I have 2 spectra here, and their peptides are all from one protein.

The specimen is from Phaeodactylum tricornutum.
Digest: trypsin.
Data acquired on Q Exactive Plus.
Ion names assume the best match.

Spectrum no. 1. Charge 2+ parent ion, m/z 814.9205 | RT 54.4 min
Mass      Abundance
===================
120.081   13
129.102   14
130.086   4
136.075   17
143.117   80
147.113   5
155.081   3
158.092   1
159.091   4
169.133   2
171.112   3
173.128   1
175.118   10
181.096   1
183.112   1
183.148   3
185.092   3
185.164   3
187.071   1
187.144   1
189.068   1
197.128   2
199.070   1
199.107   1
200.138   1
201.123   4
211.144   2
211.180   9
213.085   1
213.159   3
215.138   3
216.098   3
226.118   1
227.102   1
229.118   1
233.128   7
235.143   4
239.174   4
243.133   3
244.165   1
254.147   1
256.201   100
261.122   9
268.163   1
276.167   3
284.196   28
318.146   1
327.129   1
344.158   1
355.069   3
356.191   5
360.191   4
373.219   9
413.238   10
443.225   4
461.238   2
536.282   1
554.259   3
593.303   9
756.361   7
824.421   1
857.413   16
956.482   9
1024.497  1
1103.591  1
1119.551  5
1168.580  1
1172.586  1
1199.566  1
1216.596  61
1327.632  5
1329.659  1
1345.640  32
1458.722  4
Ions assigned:
mz,ion
175.118,y1 +R
276.167,y2 +T
373.219,y3 +P
536.282,y4 +Y
593.303,y5 +G
756.361,y6 +Y
857.413,y7 +T
956.482,y8 +V
1119.551,y9 +Y
1216.596,y10 +P
1345.640,y11 +E
1458.722,y12 +I
171.112,b1 +(+57.02)-L
284.196,b2 +I
413.238,b3 +E
158.092,y1-NH3
356.191,y3-NH3
1199.566,y10-NH3
1327.632,y11-H2O
143.117,a1
256.201,a2
173.128,internal-VT-CO
181.096,internal-PT-H2O
183.112,internal-VT-H2O
199.107,internal-PT
201.123,internal-VT
215.138,internal-IE-CO
227.102,internal-EP
233.128,internal-PY-CO
243.133,internal-IE
261.122,internal-PY
318.146,internal-GYP
360.191,internal-PYV
461.238,internal-PYVT
136.075,Y immonium
Ranking:
  (+57.02)-LIEPYVTYGYPTR [0.85]

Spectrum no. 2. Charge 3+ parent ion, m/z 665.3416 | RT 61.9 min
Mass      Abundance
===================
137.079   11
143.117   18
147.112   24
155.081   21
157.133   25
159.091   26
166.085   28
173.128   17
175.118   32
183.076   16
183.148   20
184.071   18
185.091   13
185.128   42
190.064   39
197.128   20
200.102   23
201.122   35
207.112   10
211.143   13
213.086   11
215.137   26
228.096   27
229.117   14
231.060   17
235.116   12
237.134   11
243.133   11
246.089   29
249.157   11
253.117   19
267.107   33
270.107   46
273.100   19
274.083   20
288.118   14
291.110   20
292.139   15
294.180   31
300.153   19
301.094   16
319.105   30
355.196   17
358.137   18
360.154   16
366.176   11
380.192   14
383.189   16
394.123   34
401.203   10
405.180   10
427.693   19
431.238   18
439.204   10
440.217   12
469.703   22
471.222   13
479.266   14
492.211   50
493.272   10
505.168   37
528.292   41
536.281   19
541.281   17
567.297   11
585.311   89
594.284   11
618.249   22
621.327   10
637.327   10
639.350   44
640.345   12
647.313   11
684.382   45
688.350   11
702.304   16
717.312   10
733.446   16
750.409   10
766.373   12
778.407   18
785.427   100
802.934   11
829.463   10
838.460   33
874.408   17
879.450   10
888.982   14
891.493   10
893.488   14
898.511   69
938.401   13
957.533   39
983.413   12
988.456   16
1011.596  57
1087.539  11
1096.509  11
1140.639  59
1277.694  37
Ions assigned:
mz,ion
147.112,y1 +K
294.180,y2 +F
431.238,y3 +H
528.292,y4 +P
585.311,y5 +G
684.382,y6 +V
785.427,y7 +T
898.511,y8 +I
1011.596,y9 +I
1140.639,y10 +E
1277.694,y11 +H
639.350,y11++
802.934,y14++ +DLV
838.460,y15++ +A
888.982,y16++ +T
319.105,b2 +(+57.02)-C(+57.02)T
505.168,b4 +AD
618.249,b5 +L
427.693,b7++ +VH
983.413,b8 +E
492.211,b8++
1096.509,b9 +I
301.094,b2-H2O
190.064,a1
291.110,a2
155.081,internal-GP
173.128,internal-TV-CO
197.128,internal-IT-H2O
201.122,internal-TV
215.137,internal-IT
229.117,internal-DL
235.116,internal-PH
237.134,internal-VH
243.133,internal-EI
267.107,internal-HE
270.107,internal-TAD-H2O
288.118,internal-TAD
292.139,internal-GPH
300.153,internal-ADL
355.196,internal-TVGP
366.176,internal-VHE
380.192,internal-HEI
401.203,internal-TADL
439.204,internal-GPHF
493.272,internal-HEII
Ranking:
  (+57.02)-C(+57.02)TADLVHEIITVGPHFK [0.90]

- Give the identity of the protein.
  60S ribosomal protein L7 (PTTT1_LOCUS23247, A0A8J9T5X0).

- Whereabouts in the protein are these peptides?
  LIEPYVTYGYPTR (124-136), CTADLVHEIITVGPHFK (175-191).

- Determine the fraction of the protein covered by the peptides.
  30 of 239 residues covered (13%).